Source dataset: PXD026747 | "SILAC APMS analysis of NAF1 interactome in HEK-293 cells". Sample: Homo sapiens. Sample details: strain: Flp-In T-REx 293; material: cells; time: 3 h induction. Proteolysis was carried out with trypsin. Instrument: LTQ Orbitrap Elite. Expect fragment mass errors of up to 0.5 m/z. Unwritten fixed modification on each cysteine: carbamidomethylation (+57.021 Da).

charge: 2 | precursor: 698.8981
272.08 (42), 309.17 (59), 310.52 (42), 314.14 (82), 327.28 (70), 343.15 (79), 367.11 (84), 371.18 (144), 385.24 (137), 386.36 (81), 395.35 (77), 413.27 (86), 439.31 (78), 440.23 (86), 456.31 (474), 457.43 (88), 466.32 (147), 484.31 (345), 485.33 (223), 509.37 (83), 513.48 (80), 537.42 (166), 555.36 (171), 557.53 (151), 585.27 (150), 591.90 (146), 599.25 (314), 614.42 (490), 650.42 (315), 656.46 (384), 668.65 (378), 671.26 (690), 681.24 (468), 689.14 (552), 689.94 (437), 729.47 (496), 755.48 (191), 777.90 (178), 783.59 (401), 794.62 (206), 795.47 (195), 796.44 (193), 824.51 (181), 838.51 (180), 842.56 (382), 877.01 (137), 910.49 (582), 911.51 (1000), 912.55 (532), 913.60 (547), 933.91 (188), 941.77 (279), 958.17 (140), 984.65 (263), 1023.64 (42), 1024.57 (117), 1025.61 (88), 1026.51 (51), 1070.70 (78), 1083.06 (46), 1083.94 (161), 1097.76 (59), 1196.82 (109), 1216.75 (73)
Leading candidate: TVIVAALDGTFQR[+6.0201]
How sure: very high
Mods: a heavy SILAC label on R13
Theoretical neutral mass: 1395.7817 Da
Backbone bonds with an ion: 10 of 12
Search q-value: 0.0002
Source protein: Thymidine kinase, cytosolic (TK1, P04183)
Neutral mass: 1395.782 Da
Residues whose order the peaks leave open: T1-V2, I3-V4
Interpreted peaks: y2 309.17 | b4-H2O 395.35 | y3-NH3 439.31 | y3 456.31 | y3 13C 457.43 | b5-H2O 466.32 | b5 484.31 | b6-H2O 537.42 | b6 555.36 | y4 557.53 | y11++ 599.25 | y5 614.42 | b7 668.65 | y6 729.47 | b8 783.59 | y7-H2O 824.51 | y7 842.56 | y8 913.60 | b10 941.77 | y9 984.65 | b11-H2O 1070.70 | y11 1196.82 | b12 1216.75